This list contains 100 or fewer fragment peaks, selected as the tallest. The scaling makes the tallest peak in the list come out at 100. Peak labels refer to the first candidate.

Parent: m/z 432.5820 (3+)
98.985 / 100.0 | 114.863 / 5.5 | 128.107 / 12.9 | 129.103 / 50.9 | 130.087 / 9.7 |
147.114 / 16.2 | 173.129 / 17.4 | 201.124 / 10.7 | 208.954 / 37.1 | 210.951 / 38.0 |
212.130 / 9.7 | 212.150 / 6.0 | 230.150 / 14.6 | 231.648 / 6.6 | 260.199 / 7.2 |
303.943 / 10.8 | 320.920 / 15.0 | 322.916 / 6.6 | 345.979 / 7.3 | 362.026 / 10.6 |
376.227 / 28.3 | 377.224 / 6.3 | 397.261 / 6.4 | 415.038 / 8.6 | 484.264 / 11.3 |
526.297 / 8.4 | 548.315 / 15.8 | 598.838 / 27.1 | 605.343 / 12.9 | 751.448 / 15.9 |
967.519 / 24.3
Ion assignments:
147.11  y1 +K
260.20  y2 +L
397.26  y3 +H
526.30  y4 +E
751.45  y6 +PK
376.23  y6^2
967.52  y8 +SE
484.26  y8^2
548.32  y9^2 +K
598.84  y10^2 +T
201.12  b2 +VT
129.10  y1-H2O
130.09  y1-NH3
173.13  a2
605.34  int. PKEHL
Proposed sequence: VTKSEPKEHLK, 0.99
Formula: C57H98N16O18
Mass error: -0.3 ppm
Intensity explained: 47%
Protein match: Glycogen debranching enzyme (Agl, F8VPN4)

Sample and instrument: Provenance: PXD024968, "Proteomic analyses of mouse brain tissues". Sample: Mus musculus. The proteins underwent trypsin digestion. Instrument = Q Exactive HF; fragmentation = HCD.